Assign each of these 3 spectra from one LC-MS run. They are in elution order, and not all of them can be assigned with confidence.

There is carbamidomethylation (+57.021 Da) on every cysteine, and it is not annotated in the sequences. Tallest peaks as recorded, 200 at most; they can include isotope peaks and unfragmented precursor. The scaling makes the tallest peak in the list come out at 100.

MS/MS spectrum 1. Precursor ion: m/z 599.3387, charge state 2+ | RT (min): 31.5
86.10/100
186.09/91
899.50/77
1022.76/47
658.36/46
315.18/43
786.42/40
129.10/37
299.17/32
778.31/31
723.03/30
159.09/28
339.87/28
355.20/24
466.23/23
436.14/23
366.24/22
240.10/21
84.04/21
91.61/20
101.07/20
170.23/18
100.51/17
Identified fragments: 86.10 L/I immonium | 186.09 b2 | 899.50 y7 | 658.36 y5 | 786.42 y6 | 299.17 b3 | 84.04 Q-NH3 immonium | 101.07 Q immonium
Match: NALIQQVQQR
ID confidence: 90%

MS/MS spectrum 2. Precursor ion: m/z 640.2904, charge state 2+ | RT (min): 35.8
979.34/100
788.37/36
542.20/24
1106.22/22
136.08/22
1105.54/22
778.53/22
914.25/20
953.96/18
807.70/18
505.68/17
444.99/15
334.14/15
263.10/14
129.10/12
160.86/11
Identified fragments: 788.37 y6 | 334.14 b3 | 263.10 b2
Match: FDAASPCELNR
ID confidence: 80%

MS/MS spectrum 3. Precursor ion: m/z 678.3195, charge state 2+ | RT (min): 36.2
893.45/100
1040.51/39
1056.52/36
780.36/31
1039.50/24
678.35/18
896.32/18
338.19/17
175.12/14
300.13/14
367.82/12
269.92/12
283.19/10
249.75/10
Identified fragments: 893.45 y7 | 1056.52 y8 | 780.36 y6 | 175.12 y1 | 300.13 b3
Match: GNQYIQSEFNR
ID confidence: 90%

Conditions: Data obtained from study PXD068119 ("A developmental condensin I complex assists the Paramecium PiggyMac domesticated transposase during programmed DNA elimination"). Material from Paramecium tetraurelia was analysed. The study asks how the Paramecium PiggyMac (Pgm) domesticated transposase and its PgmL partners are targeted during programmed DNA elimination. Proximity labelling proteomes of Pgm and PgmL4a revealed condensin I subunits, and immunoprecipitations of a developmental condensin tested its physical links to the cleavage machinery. Digestion protease: trypsin. MS used: timsTOF Pro 2.